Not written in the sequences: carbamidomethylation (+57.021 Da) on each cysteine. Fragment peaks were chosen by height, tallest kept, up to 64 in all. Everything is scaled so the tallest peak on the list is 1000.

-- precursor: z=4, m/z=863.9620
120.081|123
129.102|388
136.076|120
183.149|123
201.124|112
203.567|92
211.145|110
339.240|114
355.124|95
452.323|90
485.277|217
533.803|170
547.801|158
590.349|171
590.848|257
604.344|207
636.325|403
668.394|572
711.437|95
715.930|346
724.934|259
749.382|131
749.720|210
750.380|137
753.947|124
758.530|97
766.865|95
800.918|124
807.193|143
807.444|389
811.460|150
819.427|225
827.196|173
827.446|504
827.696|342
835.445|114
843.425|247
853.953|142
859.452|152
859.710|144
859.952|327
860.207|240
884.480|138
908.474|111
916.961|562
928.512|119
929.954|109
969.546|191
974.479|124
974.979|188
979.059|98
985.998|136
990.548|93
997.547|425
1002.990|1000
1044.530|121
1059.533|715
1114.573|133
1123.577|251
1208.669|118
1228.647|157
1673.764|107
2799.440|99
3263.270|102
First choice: [+42.0106]-ADSGLKRNIPIKLGDFSVIDTEFSSIRERF, 0.90
Mods: acetylation on the N-terminus | Formula: C154H246N42O48 | Precursor error: +2.6 ppm | Share of listed intensity explained: 61% | Measured neutral mass: 3451.819 Da
Explained peaks:
120.081|123 imm(F)
129.102|388 ?
136.076|120 ?
183.149|123 int IP-CO
201.124|112 int SI
203.567|92 ?
211.145|110 int IP
339.240|114 int PIK
355.124|95 b4-H2O
452.323|90 int IPIK
485.277|217 ?
533.803|170 ?
547.801|158 b10(2+)
590.349|171 ?
590.848|257 ?
604.344|207 b11(2+)
636.325|403 y10(2+)
668.394|572 b12(2+)
711.437|95 ?
715.930|346 b13-H2O(2+)
724.934|259 b13(2+)
749.382|131 y19(3+)
749.720|210 y19(3+) M+1
750.380|137 y12(2+)
753.947|124 ?
758.530|97 ?
766.865|95 ?
800.918|124 ?
807.193|143 ?
807.444|389 y6
811.460|150 ?
819.427|225 y21(3+)
827.196|173 ?
827.446|504 ?
827.696|342 ?
835.445|114 ?
843.425|247 y14(2+)
853.953|142 ?
859.452|152 precursor-H2O(4+)
859.710|144 precursor-NH3(4+)
859.952|327 ?
860.207|240 ?
884.480|138 b16(2+)
908.474|111 ?
916.961|562 y15(2+)
928.512|119 ?
929.954|109 ?
969.546|191 a9
974.479|124 y16(2+)
974.979|188 y16(2+) M+1
979.059|98 ?
985.998|136 ?
990.548|93 ?
997.547|425 b9
1002.990|1000 y17(2+)
1044.530|121 ?
1059.533|715 y18(2+)
1114.573|133 y19-H2O(2+)
1123.577|251 y19(2+)
1208.669|118 ?
1228.647|157 y21(2+)
1673.764|107 ?
2799.440|99 ?
3263.270|102 ?

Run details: Organism(s): Trichoplusia ni. Conditions of this sample: strain: High Five cells; material: purified recombinant human UBR4/KCMF1/CALM1 complex with copurified insect proteins; extract: HisTrap affinity and size-exclusion purification. Digested with Asp-N. MS instrument: Orbitrap Exploris 480 | fragmentation: HCD.